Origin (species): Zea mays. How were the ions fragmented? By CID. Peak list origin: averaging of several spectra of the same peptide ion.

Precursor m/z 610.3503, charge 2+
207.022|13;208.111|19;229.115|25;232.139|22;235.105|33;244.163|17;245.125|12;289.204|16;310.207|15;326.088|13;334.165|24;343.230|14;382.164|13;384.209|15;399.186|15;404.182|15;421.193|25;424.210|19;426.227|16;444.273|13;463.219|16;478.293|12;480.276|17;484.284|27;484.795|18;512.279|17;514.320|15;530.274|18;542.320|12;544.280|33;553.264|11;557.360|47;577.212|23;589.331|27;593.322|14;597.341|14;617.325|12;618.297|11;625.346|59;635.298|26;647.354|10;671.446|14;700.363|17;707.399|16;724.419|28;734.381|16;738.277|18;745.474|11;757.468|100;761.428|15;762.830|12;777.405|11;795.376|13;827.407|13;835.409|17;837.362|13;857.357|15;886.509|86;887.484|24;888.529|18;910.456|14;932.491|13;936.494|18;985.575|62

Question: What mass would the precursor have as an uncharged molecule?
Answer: 1218.686 Da, from (m/z − 1.00728) × 2.

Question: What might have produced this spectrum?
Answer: SFVESLITVPK (confident)

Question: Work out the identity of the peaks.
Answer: y7 (757.468); y8 (886.509); y9 (985.575); y5 (557.360); b2 (235.105); y9-18(2+) (484.284); b3 (334.165); y2 (244.163); b4 (463.219); y3 (343.230); y4 (444.273)